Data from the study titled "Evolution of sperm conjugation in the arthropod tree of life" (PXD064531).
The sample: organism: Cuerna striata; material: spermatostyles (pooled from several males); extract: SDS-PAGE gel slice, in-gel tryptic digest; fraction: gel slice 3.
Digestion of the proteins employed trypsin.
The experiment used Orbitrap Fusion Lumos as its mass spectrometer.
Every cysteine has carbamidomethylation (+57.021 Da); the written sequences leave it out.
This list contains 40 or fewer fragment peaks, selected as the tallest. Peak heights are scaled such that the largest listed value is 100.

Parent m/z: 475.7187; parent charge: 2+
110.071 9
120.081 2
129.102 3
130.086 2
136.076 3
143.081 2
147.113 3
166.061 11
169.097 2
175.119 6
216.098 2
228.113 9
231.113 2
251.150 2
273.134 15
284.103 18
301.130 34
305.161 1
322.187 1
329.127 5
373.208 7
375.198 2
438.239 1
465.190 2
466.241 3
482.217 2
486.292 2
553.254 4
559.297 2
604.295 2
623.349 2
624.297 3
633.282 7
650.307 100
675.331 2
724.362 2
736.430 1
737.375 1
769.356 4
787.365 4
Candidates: {"YHPACFR": "99%"}
Bond coverage: 6 of 6
Precursor neutral mass: 949.423 Da
Fragment matches: 175.12 y1 | 322.19 y2 | 482.22 y3 | 553.25 y4 | 650.31 y5 | 787.37 y6 | 301.13 b2 | 305.16 y2-NH3 | 465.19 y3-NH3 | 633.28 y5-NH3 | 273.13 a2 | 169.10 internal PA | 329.13 internal PAC | 110.07 Imm-H | 120.08 Imm-F | 136.08 Imm-Y
Probable co-eluting peptide: NTLHIPEK [z=2] - 147.11 y1 | 216.10 b2 | 373.21 y3 | 466.24 b4 | 486.29 y4 | 623.35 y5 | 736.43 y6